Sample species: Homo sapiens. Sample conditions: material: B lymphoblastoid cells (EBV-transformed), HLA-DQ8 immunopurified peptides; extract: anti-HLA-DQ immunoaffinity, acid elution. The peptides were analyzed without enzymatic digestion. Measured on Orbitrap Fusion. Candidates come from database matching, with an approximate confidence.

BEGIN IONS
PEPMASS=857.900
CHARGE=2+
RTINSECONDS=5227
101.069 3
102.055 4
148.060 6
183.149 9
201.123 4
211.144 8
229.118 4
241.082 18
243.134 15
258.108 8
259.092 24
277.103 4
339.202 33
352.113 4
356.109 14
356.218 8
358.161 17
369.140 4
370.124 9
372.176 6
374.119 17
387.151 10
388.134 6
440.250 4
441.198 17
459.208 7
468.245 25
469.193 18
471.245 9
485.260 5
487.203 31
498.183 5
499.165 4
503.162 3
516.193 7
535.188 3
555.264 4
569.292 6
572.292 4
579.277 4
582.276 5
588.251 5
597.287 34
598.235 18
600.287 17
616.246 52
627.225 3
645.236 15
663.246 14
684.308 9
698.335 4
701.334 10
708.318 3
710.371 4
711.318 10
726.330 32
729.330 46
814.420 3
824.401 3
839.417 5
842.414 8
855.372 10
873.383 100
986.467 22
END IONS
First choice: EEDIEIIPIQEEEE
Certainty: 99%
PTMs: none
Elemental formula: C73H115N15O32
Explained intensity: 84%
Backbone bonds with an ion: 10 of 13
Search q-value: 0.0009
Source protein: B-lymphocyte antigen CD20 (MS4A1, P11836)
Organism: Homo sapiens
Measured neutral mass: 1713.785 Da
Explained peaks: 102.055 = a1, 148.060 = y1, 183.149 = int(IP-CO), 201.123 = int(DI-CO), 211.144 = int(IP), 229.118 = int(DI), 241.082 = b2-H2O, 243.134 = int(IE), 258.108 = int(QE), 259.092 = b2, 277.103 = y2, 339.202 = int(PIQ), 356.109 = b3-H2O, 356.218 = int(IEI), 358.161 = int(EDI), 369.140 = int(QEE-H2O), 374.119 = b3, 387.151 = int(QEE), 388.134 = y3-H2O, 459.208 = a4, 468.245 = int(PIQE), 469.193 = b4-H2O, 471.245 = int(DIEI), 487.203 = b4, 516.193 = int(QEEE), 535.188 = y4, 588.251 = a5, 597.287 = int(PIQEE), 598.235 = b5-H2O, 616.246 = b5, 645.236 = y5-H2O, 663.246 = y5, 701.334 = a6, 711.318 = b6-H2O, 726.330 = int(PIQEEE), 729.330 = b6, 814.420 = a7, 824.401 = b7-H2O, 842.414 = b7, 855.372 = y7-H2O, 873.383 = y7, 986.467 = y8